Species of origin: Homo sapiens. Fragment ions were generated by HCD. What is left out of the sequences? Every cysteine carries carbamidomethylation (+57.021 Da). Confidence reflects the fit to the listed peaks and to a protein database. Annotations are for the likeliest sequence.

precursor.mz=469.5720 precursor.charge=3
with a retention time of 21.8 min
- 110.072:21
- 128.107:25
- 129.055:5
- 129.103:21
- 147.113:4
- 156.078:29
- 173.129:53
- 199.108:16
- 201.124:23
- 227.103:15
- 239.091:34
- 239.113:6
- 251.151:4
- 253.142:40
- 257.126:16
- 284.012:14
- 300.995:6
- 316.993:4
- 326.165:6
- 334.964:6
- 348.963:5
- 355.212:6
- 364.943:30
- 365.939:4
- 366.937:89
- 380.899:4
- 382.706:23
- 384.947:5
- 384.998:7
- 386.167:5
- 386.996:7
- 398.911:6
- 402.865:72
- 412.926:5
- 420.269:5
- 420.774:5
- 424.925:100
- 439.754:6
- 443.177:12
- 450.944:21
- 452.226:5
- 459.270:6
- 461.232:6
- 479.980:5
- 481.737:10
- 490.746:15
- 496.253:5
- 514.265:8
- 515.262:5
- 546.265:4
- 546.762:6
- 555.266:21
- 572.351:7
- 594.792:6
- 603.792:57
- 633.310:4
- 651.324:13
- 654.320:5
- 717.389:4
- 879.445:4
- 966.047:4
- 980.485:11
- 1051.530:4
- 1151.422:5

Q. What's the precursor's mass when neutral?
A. 1405.694 Da, from (m/z − 1.00728) × 3.

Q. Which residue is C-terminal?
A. Histidine [H].

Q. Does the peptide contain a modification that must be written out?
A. No, there is none to report.

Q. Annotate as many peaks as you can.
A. {"y1 +H": 156.078, "y2 +T": 257.126, "y3 +E": 386.167, "y4 +K": 514.265, "y5 +H": 651.324, "y5²⁺": 326.165, "y6²⁺ +L": 382.706, "y7 +D": 879.445, "y8 +T": 980.485, "y8²⁺": 490.746, "y9²⁺ +E": 555.266, "y10²⁺ +P": 603.792, "y10³⁺": 402.865, "y11²⁺ +T": 654.320, "b2 +VT": 201.124, "y2-H2O": 239.113, "y4-H2O": 496.253, "y5-H2O": 633.310, "y8-H2O²⁺": 481.737, "y9-H2O²⁺": 546.265, "y9-NH3²⁺": 546.762, "y10-H2O²⁺": 594.792, "a2": 173.129, "PETD internal": 443.177, "immonium H": 110.072}

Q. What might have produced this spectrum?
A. VTPETDLHKETH - secure, 99%